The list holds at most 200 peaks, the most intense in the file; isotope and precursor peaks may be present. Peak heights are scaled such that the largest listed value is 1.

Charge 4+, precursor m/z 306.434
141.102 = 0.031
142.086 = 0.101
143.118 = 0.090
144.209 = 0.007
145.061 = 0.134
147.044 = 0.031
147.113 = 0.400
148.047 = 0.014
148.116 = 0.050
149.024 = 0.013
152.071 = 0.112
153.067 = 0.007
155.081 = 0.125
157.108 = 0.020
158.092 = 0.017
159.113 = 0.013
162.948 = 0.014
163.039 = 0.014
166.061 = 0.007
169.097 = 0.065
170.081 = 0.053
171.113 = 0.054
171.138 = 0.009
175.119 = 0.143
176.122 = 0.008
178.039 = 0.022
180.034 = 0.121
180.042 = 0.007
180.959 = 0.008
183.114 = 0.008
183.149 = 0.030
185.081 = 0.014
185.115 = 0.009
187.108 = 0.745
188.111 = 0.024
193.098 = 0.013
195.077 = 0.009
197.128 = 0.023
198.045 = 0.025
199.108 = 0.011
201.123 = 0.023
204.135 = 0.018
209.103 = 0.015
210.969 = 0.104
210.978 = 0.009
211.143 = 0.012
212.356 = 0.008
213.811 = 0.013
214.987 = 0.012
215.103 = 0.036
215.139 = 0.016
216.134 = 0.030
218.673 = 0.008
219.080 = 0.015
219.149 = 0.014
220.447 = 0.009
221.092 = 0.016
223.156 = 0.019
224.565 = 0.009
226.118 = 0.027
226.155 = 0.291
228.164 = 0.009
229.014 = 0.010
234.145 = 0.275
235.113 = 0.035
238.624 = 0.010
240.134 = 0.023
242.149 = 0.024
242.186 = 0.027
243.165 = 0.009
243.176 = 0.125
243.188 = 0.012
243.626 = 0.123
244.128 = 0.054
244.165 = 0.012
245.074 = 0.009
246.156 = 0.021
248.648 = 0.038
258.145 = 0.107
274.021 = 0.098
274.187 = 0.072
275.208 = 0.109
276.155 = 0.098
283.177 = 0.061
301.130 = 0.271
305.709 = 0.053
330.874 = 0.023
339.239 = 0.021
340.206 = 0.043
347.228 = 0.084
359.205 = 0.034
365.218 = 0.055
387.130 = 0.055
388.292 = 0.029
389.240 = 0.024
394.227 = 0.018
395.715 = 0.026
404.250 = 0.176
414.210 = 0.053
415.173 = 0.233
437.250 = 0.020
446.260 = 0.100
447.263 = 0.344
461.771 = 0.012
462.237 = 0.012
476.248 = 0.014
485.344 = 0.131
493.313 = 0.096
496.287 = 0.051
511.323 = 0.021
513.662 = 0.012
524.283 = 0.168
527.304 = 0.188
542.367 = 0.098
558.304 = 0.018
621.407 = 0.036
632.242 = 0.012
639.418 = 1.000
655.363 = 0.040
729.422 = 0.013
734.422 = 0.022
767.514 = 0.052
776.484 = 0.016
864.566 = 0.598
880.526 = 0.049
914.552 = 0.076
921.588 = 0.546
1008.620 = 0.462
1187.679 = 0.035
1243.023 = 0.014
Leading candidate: DVSGPKPGPLKK (prob. 99%)
PTMs: none | Monoisotopic mass: 1221.7081 Da | Intensity explained: 53% | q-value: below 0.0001 | Protein match: Cytoskeleton-associated protein 5 (Ckap5, A2AGT5) | Organism: Mus musculus | Order not shown by the fragments: D1-V2
Ion assignments: 145.061 int. SG, 147.113 y(1), 148.116 y(1) M+1, 155.081 int. GP, 183.149 int. PL-CO, 187.108 a(2), 188.111 a(2) M+1, 211.143 int. PL, 213.811 y(6) 3+, 215.103 b(2), 226.118 int. VSG-H2O, 226.155 int. PK, 242.186 int. LK, 243.176 y(4) 2+, 244.128 int. VSG, 275.208 y(2), 283.177 int. GPK, 339.239 int. PLK, 365.218 int. PGPL, 388.292 y(3), 485.344 y(4), 493.313 int. PGPLK, 542.367 y(5), 639.418 y(6), 767.514 y(7), 864.566 y(8), 921.588 y(9), 1008.620 y(10)

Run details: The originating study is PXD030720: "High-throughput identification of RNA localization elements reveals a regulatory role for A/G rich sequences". organism=Mus musculus. Conditions of this sample: material: RNA pull-down eluate from differentiated neuronal cell lysate; extract: desthiobiotinylated RNA affinity purification. Proteins were proteolysed with trypsin. Measurements were performed with Q Exactive HF as the instrument. Processing: isotope clusters collapsed and converted to charge 1; other peaks left as measured.